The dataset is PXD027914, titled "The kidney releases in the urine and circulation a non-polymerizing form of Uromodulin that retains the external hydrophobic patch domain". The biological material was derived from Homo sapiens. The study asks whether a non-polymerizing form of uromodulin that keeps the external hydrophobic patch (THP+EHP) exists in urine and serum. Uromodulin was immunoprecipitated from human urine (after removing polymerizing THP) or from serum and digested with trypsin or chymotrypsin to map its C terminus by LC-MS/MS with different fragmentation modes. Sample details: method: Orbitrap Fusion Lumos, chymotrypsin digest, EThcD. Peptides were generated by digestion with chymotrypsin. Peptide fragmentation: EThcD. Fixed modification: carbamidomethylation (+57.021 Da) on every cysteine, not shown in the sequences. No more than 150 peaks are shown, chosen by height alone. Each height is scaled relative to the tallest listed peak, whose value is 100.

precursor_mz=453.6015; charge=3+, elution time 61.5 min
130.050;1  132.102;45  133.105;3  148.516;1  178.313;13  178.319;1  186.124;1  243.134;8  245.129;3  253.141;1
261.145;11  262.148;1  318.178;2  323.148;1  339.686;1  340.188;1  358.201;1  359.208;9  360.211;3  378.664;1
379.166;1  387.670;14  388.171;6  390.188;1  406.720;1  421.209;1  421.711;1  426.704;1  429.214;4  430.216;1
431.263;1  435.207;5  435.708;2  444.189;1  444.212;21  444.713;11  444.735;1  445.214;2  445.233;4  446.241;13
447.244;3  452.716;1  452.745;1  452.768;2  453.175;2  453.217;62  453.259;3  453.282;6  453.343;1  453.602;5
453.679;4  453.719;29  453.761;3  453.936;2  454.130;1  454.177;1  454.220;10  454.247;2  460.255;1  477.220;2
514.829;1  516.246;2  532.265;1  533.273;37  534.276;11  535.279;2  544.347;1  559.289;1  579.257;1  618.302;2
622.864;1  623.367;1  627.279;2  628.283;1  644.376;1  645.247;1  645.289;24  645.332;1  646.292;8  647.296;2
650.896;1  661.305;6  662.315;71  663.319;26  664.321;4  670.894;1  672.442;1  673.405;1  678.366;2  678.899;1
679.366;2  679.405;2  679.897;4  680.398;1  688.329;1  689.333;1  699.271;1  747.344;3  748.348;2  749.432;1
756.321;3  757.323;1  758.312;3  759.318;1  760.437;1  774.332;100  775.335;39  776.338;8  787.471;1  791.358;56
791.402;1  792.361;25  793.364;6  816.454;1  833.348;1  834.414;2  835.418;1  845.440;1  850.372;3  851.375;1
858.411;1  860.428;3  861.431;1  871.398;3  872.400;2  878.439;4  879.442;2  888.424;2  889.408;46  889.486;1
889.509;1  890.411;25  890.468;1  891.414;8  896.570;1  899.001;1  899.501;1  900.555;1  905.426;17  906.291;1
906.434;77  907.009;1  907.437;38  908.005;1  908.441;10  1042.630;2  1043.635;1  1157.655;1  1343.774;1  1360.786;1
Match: GKDLIKDLKSEL
Estimated probability: 75%
Not ruled out: something else (25%)
Neutral mass: 1357.783 Da
Explained peaks: y1 132.102 | y2 261.145 | z2 245.129 | z4 460.255 | z7 816.454 | z9 1042.630 | z10 1157.655 | b2 186.124 | c3 318.178 | c4 431.263 | c5 544.347 | c7 787.471 | c8 900.555 | c9²⁺ 514.829 | c11²⁺ 622.864 | y2-H2O 243.134 | z9+H 1043.635 | precursor³⁺ 453.602 | precursor²⁺ 679.897 | y1+i 133.105 | y2+i 262.148 | c11²⁺+i 623.367 | precursor²⁺+i 680.398